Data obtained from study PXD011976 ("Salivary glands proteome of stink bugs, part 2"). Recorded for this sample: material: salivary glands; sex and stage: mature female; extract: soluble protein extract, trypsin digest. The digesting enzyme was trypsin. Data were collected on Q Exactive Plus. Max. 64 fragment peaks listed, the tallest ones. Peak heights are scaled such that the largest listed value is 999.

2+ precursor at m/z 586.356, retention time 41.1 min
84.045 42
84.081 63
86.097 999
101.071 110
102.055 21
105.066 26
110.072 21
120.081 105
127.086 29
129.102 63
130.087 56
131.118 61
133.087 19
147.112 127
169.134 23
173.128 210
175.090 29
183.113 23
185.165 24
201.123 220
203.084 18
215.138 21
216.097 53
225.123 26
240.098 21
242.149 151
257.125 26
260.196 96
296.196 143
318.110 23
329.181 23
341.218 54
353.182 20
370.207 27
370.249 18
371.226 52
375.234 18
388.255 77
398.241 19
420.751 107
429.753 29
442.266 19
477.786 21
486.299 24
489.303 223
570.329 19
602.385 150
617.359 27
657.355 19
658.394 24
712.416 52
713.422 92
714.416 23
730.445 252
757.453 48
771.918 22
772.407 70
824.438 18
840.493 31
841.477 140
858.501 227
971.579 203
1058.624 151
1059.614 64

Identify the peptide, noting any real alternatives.
LSLQQLTQLK (99%)

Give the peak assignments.
imm(Q-NH3): 84.045
imm(K-NH3): 84.081
imm(L/I): 86.097
imm(Q): 101.071
y1-H2O: 129.102
y1-NH3: 130.087
y1: 147.112
a2: 173.128
b2-H2O: 183.113
b2: 201.123
LT internal: 215.138
LQ internal: 242.149
QQ internal: 257.125
y2: 260.196
b3-H2O: 296.196
SLQ internal: 329.181
LQQ internal: 370.207
y3-NH3: 371.226
y3: 388.255
y7-H2O++: 420.751
y7++: 429.753
b4: 442.266
y8-NH3++: 477.786
y8++: 486.299
y4: 489.303
b5: 570.329
y5: 602.385
y6-NH3: 713.422
y6: 730.445
y7-H2O: 840.493
y7-NH3: 841.477
y7: 858.501
y8: 971.579
y9: 1058.624

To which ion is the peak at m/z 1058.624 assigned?
The signal at m/z 1058.624 is annotated y9: the last 9 residues (SLQQLTQLK), charge 1+.